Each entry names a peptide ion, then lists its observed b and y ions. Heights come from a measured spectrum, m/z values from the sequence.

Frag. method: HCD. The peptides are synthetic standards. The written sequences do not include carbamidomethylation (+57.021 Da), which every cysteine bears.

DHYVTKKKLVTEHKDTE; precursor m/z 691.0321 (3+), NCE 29
910.002 / 100.0 [y15(2+)]
253.093 / 95.6 [b2]
606.859 / 32.5 [b10(2+)]
828.470 / 31.2 [y14(2+)]
859.379 / 25.6 [y7]
500.782 / 21.7 [b8(2+)]
416.156 / 21.2 [b3]
148.060 / 19.7 [y1]
515.225 / 19.7 [b4]
249.108 / 17.2 [y2]
557.324 / 17.1 [b9(2+)]
629.289 / 16.2 [y5]
721.904 / 14.9 [b12(2+)]

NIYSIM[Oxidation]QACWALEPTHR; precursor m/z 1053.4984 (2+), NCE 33
510.278 / 100.0 [y4]
228.134 / 48.5 [b2]
639.321 / 30.6 [y5]
1169.552 / 29.9 [y9]
175.119 / 26.6 [y1]
823.442 / 25.3 [y7]
1009.521 / 24.0 [y8]
752.405 / 23.5 [y6]
1240.589 / 23.3 [y10]
391.198 / 19.9 [b3]
1368.648 / 19.7 [y11]
478.230 / 10.8 [b4]
312.178 / 10.3 [y2]
1515.683 / 10.0 [y12]
939.935 / 4.3 [y15(2+)]
937.445 / 3.0 [b8]

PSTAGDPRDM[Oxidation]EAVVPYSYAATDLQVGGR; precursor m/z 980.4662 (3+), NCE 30
1497.733 / 100.0 [y14]
672.298 / 82.9 [b13(2+)]
622.764 / 67.8 [b12(2+)]
1442.658 / 53.8 [b14]
916.485 / 46.3 [y9]
749.370 / 42.8 [y14(2+)]
987.522 / 38.0 [y10]
721.833 / 36.4 [b14(2+)]
1237.617 / 33.9 [y12]
529.225 / 33.3 [b6]
845.448 / 32.1 [y8]
1206.087 / 24.5 [y22(2+)]
1150.585 / 23.7 [y11]
629.373 / 21.8 [y6]
1343.590 / 18.5 [b13]
744.400 / 13.8 [y7]
289.162 / 11.3 [y3]
1400.680 / 10.6 [y13]
587.246 / 10.0 [b11(2+)]
798.904 / 8.6 [y15(2+)]
770.359 / 7.4 [b15(2+)]
1244.521 / 7.2 [b12]
185.092 / 6.8 [b2]
388.230 / 6.6 [y4]
357.177 / 6.0 [b4]
516.289 / 6.0 [y5]
1596.802 / 5.5 [y15]
895.407 / 4.9 [b17(2+)]
286.140 / 4.4 [b3]
175.119 / 4.2 [y1]
1012.457 / 3.3 [b19(2+)]
897.406 / 3.2 [b9]
1327.629 / 3.2 [y25(2+)]
626.278 / 2.7 [b7]
232.140 / 2.4 [y2]
948.479 / 2.4 [y18(2+)]
1047.975 / 2.2 [b20(2+)]
1378.153 / 2.2 [y26(2+)]